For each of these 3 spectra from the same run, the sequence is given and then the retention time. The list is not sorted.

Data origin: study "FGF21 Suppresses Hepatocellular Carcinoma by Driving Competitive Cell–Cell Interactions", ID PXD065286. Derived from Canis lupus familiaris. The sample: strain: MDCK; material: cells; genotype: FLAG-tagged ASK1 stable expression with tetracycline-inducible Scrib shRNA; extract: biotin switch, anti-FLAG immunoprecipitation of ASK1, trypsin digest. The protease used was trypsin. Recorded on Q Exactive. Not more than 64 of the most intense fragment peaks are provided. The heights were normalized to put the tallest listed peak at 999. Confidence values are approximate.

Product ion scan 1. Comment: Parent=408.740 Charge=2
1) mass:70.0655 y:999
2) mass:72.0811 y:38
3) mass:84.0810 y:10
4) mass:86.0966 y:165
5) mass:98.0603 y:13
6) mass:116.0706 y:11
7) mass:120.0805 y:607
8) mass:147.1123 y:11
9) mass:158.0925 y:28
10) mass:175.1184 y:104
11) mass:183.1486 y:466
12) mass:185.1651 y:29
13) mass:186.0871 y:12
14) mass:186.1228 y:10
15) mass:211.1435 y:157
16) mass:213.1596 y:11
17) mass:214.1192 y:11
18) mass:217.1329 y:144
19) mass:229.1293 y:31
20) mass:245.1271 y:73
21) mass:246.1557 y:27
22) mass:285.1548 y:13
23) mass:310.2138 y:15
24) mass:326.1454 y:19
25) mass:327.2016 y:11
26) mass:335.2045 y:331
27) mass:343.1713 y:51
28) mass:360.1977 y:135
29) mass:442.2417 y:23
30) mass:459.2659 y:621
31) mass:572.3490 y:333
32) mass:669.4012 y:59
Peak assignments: 175.1184 [y1 +R]; 246.1557 [y2 +A]; 360.1977 [y3 +N]; 459.2659 [y4 +V]; 572.3490 [y5 +I]; 669.4012 [y6 +P]; 335.2045 [y6^2+]; 245.1271 [b2 +FP]; 158.0925 [y1-NH3]; 229.1293 [y2-NH3]; 343.1713 [y3-NH3]; 442.2417 [y4-NH3]; 217.1329 [a2]; 183.1486 [PI-CO internal]; 185.1651 [IV-CO internal]; 186.0871 [NA internal]; 186.1228 [VN-CO internal]; 211.1435 [PI internal]; 213.1596 [IV internal]; 214.1192 [VN internal]; 285.1548 [VNA internal]; 310.2138 [PIV internal]; 327.2016 [IVN internal]; 70.0655 [imm(P)]; 72.0811 [imm(V)]; 86.0966 [imm(L/I)]; 120.0805 [imm(F)]
Leading candidate: FPIVNAR, probability 99%
tR = 26.3 min

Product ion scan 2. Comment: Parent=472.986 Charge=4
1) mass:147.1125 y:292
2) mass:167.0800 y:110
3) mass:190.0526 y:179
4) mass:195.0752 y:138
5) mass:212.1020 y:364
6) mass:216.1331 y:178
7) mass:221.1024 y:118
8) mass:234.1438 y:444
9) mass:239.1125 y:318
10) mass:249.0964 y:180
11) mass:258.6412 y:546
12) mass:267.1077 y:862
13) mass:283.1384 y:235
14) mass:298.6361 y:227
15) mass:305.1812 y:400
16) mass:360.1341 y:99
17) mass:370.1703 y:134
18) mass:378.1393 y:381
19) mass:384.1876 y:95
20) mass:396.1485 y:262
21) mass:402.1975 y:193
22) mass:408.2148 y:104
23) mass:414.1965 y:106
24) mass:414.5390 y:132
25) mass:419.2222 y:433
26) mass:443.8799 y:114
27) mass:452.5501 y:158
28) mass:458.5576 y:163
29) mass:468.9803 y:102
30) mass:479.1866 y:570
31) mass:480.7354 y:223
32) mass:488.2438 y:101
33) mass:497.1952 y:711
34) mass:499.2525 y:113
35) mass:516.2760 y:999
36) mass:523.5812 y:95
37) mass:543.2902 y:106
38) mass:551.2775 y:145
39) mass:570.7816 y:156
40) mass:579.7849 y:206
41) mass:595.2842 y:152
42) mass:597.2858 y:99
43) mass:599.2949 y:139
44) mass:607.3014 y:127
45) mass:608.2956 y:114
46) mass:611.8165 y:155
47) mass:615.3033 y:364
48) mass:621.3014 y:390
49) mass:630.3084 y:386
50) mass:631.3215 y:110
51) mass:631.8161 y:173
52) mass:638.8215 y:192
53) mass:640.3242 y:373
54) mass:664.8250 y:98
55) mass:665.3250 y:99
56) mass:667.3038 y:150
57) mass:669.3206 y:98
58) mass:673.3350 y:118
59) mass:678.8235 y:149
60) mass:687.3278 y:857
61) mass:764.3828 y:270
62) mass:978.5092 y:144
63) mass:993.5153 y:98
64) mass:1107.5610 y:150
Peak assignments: 147.1125 [y1 +K]; 234.1438 [y2 +S]; 305.1812 [y3 +A]; 419.2222 [y4 +N]; 516.2760 [y5 +P]; 258.6412 [y5^2+]; 543.2902 [y10^2+]; 611.8165 [y11^2+ +H]; 408.2148 [y11^3+]; 640.3242 [y12^2+ +G]; 267.1077 [b2 +HE]; 396.1485 [b3 +E]; 497.1952 [b4 +T]; 667.3038 [b6 +LG]; 480.7354 [b8^2+ +HR]; 579.7849 [b10^2+ +PT]; 687.3278 [b12^2+ +TN]; 458.5576 [b12^3+]; 216.1331 [y2-H2O]; 402.1975 [y4-NH3]; 499.2525 [y5-NH3]; 631.3215 [y12-H2O^2+]; 631.8161 [y12-NH3^2+]; 249.0964 [b2-H2O]; 378.1393 [b3-H2O]; 479.1866 [b4-H2O]; 570.7816 [b10-H2O^2+]; 621.3014 [b11-H2O^2+]; 678.8235 [b12-NH3^2+]; 239.1125 [a2]; 630.3084 [p^3+]; 212.1020 [NP internal]; 283.1384 [PNA internal]; 370.1703 [PNAS internal]; 414.1965 [PTTN internal]
Leading candidate: HEETLGHRPTTNPNASK, probability 99%
tR = 10.1 min

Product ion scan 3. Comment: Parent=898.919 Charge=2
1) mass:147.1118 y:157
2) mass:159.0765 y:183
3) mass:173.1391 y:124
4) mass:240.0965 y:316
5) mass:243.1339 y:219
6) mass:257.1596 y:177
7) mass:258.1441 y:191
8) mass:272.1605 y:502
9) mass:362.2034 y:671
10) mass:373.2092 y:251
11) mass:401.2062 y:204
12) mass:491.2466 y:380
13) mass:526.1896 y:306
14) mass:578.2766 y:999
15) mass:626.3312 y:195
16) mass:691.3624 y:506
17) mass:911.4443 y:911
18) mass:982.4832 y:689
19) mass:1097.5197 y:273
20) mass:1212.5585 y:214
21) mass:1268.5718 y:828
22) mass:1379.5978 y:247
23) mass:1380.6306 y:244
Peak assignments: 147.1118 [y1 +K]; 362.2034 [y3 +SQ]; 491.2466 [y4 +E]; 578.2766 [y5 +S]; 691.3624 [y6 +L]; 911.4443 [y8 +GY]; 982.4832 [y9 +A]; 1097.5197 [y10 +D]; 1268.5718 [y12 +GN]; 159.0765 [b2 +TG]; 272.1605 [b3 +I]; 401.2062 [b4 +E]; 257.1596 [y2-H2O]; 258.1441 [y2-NH3]; 1379.5978 [y13-NH3]; 373.2092 [a4]; 243.1339 [IE internal]
Leading candidate: TGIEQGNDAGYLSESQK, probability 99%
tR = 25.6 min